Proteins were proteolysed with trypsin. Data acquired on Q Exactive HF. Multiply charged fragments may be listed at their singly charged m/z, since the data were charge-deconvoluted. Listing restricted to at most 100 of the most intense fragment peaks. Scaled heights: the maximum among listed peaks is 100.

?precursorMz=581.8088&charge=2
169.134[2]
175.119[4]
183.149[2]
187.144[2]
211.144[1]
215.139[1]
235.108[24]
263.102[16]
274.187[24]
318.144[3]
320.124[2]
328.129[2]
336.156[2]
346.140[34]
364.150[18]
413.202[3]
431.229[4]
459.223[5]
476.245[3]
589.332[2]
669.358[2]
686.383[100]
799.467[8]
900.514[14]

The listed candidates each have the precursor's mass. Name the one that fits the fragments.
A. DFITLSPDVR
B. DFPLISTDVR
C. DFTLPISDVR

Option C: DFTLPISDVR.

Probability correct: 99%
Explained peaks: 175.119 y1 | 183.149 LP-CO internal | 187.144 TL-CO internal | 211.144 LP internal | 215.139 TL internal | 235.108 a2 | 263.102 b2 | 274.187 y2 | 336.156 a3 | 346.140 b3-H2O | 364.150 b3 | 413.202 PISD internal | 459.223 b4-H2O | 476.245 y4 | 589.332 y5 | 669.358 b6-H2O | 686.383 y6 | 799.467 y7 | 900.514 y8